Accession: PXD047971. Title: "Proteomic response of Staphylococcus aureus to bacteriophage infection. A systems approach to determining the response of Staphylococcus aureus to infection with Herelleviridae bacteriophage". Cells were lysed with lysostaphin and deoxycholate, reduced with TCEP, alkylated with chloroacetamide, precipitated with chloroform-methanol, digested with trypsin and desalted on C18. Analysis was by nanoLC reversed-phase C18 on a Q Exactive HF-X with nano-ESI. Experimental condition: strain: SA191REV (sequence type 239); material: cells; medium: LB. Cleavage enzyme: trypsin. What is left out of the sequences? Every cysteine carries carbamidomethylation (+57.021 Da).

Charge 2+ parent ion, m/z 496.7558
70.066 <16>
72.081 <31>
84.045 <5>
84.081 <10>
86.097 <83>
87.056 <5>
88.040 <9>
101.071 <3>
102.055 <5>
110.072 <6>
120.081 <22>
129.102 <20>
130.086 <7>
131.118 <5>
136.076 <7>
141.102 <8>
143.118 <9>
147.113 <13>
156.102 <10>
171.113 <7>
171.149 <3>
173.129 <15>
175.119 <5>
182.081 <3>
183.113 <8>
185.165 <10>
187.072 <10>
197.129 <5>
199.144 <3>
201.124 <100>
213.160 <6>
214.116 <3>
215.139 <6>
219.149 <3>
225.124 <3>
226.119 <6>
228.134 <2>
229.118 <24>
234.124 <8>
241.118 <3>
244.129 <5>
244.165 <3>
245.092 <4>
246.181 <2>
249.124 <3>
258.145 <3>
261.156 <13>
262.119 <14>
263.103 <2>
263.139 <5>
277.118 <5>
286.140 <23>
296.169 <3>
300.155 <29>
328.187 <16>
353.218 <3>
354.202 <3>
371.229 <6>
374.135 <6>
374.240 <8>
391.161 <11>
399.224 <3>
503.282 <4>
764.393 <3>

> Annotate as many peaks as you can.
| m/z | ion |
|---|---|
| 147.113 | y1 +K |
| 261.156 | y2 +N |
| 374.240 | y3 +L |
| 503.282 | y4 +E |
| 764.393 | y6 +NF |
| 229.118 | b2 +DI |
| 129.102 | y1-18 |
| 130.086 | y1-17 |
| 244.129 | y2-17 |
| 88.040 | a1 |
| 201.124 | a2 |
| 228.134 | internal-IN |
| 234.124 | internal-NF-28 |
| 249.124 | internal-FE-28 |
| 262.119 | internal-NF |
| 277.118 | internal-FE |
| 391.161 | internal-NFE |
| 84.045 | imm(E-18) |
| 84.081 | imm(K-17) |
| 86.097 | imm(L/I) |
| 87.056 | imm(N) |
| 102.055 | imm(E) |
| 120.081 | imm(F) |

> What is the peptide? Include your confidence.
DINFELNK
Assignment confidence: 99%

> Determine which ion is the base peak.
The ion at m/z 201.124 is a2, corresponding to the first 2 residues (DI), charge 1+, minus CO.